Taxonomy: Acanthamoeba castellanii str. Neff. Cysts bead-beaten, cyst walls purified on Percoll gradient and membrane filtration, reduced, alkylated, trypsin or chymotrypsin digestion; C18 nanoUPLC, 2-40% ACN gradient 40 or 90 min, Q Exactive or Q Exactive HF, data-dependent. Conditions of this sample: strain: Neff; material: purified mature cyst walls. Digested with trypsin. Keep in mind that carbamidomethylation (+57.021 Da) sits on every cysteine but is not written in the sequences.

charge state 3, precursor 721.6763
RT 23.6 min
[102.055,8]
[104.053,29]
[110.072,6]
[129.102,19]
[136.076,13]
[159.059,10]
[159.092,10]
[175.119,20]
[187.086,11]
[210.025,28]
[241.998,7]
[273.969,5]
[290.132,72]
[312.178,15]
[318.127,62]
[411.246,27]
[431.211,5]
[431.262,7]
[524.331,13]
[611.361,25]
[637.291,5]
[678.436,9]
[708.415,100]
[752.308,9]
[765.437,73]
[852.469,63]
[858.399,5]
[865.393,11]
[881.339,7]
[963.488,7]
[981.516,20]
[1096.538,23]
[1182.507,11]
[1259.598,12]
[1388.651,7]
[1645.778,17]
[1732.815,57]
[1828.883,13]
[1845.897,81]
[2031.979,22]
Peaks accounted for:
175.119,y1
312.178,y2
411.246,y3
524.331,y4
611.361,y5
708.415,y6
765.437,y7
852.469,y8
981.516,y9
1096.538,y10
1259.598,y11
1388.651,y12
1645.778,y14
1732.815,y15
1845.897,y16
2031.979,y17
318.127,b2
431.211,b3
1182.507,b9
858.399,y15-NH3^2
1828.883,y16-NH3
290.132,a2
102.055,imm E
104.053,imm M
110.072,imm H
136.076,imm Y
159.092,imm W
Call: MWISKEEYDESGPSIVHR [99%]
PTMs: none | Formula: C95H143N25O31S | Monoisotopic mass: 2162.0103 Da | Intensity explained: 86% | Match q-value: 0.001 | Observed mass: 2162.007 Da | Cleavage: one end was not made by the enzyme | Order taken from the database: K5-E6